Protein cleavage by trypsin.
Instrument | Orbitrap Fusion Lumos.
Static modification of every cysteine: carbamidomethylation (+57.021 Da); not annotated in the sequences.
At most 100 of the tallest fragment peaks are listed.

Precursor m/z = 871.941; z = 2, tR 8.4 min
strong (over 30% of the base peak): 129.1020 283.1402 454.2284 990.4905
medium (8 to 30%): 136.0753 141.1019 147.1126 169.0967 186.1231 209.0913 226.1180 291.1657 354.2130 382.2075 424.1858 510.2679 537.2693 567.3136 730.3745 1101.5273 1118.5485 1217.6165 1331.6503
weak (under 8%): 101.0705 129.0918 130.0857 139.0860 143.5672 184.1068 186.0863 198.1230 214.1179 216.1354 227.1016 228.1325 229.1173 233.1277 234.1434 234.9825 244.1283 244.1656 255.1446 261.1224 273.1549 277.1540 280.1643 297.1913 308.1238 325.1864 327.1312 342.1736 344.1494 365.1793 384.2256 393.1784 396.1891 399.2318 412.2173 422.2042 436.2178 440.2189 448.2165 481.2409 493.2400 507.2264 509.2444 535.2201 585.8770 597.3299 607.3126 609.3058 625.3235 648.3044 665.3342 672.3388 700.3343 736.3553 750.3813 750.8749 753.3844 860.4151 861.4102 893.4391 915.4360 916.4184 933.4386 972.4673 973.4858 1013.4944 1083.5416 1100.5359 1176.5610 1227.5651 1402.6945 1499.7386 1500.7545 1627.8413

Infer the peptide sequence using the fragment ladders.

The precursor m/z of 871.941 at charge 2+ translates to a neutral mass of 1741.867 Da.

y ladder from the C-terminus, baseline water + proton = 19.018:
y1 147.1126: +128.0948 = K
y2 234.1434: +87.0308 = S
y3 291.1657: +57.0223 = G
y4 454.2284: +163.0627 = Y
y5 567.3136: +113.0852 = L/I
y6 730.3745: +163.0609 = Y
y7 893.4391: +163.0646 = Y
y8 990.4905: +97.0514 = P
y9 1118.5485: +128.0580 = Q
y10 1217.6165: +99.0680 = V
y11 1331.6503: +114.0338 = N
y12 1402.6945: +71.0442 = A
y13 1499.7386: +97.0441 = P
y14 1627.8413: +128.1027 = K
The gap from the last y ion to the whole peptide (MH+) is 115.03, which corresponds to D

b series (read from the N-terminus; start 1.007, a proton):
b2 244.1283: +243.1210 = a gap (could be D + K, or R + S, in either order)
b4 412.2173: +168.0890 = a gap (could be A + P, in either order)
b6 625.3235: +213.1062 = a gap (could be G + R, or N + V, in either order)
b7 753.3844: +128.0609 = Q
b9 1013.4944: +260.1100 = a gap (could be L/I + M(+15.99), or P + Y, in either order)
b10 1176.5610: +163.0666 = Y

The matched peptide reads DKPANVQPYYLYGSK and has a calculated mass of 1741.868 Da. Note that the steps do not separate L from I.

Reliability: high, 99%
Peak annotations: 101.0705: immonium Q; 129.1020: y1-H2O+; 130.0857: y1-NH3+; 136.0753: immonium Y; 141.1019: internal-PA-CO; 147.1126: y1+; 169.0967: internal-PA; 186.0863: internal-AN; 186.1231: internal-NV-CO; 214.1179: internal-NV; 216.1354: a2+; 226.1180: b2-H2O+; 227.1016: b2-NH3+; 228.1325: internal-VQ; 233.1277: internal-PY-CO; 234.1434: y2+; 244.1283: b2+; 261.1224: internal-PY; 273.1549: y3-H2O+; 277.1540: internal-YL; 283.1402: internal-PAN; 291.1657: y3+; 297.1913: internal-KPA; 308.1238: internal-YGS; 325.1864: internal-VQP; 327.1312: internal-YY; 342.1736: internal-NVQ; 382.2075: internal-PANV; 384.2256: a4+; 412.2173: b4+; 424.1858: internal-PYY; 436.2178: y4-H2O+; 440.2189: internal-YYL; 454.2284: y4+; 510.2679: internal-PANVQ; 537.2693: internal-PYYL; 567.3136: y5+; 597.3299: a6+; 607.3126: b6-H2O+; 609.3058: y10++; 625.3235: b6+; 700.3343: internal-PYYLY; 730.3745: y6+; 736.3553: b7-NH3+; 750.3813: y13++; 753.3844: b7+; 893.4391: y7+; 972.4673: y8-H2O+; 990.4905: y8+; 1013.4944: b9+; 1100.5359: y9-H2O+; 1101.5273: y9-NH3+; 1118.5485: y9+; 1176.5610: b10+; 1217.6165: y10+; 1331.6503: y11+; 1402.6945: y12+; 1499.7386: y13+; 1500.7545: y13+ isotope; 1627.8413: y14+